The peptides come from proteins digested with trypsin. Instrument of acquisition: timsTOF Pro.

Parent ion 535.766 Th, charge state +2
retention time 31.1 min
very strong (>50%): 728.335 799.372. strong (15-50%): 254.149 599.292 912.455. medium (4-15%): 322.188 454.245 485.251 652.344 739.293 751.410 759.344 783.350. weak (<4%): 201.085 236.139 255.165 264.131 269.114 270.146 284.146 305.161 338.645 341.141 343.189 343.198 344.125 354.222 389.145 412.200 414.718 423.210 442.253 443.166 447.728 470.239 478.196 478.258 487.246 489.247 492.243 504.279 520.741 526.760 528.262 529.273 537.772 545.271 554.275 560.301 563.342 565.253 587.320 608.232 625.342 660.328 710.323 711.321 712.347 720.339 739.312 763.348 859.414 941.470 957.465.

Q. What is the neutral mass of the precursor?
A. That works out to 1069.517 Da: (m/z − 1.00728) × 2.

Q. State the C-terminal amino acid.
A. R, that is, arginine.

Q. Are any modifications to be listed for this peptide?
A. No modification to report.

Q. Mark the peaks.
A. 322.188 y2+ +FR, 485.251 y3+ +Y, 599.292 y4+ +N, 728.335 y5+ +E, 799.372 y6+ +A, 912.455 y7+ +L, 343.198 b4+, 305.161 y2-NH3+, 710.323 y5-H2O+, 447.728 y7-H2O++, 254.149 b3-H2O+, 526.760 parent-H2O++, 201.085 internal-AE, 478.196 internal-AENY

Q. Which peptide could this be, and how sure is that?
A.
  GTLAENYFR [99%]

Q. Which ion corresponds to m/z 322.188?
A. The peak at m/z 322.188 is y2+: the last 2 residues (FR), charge 1+.

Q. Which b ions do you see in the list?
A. b4.

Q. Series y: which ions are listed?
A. y2, y3, y4, y5, y6 and y7.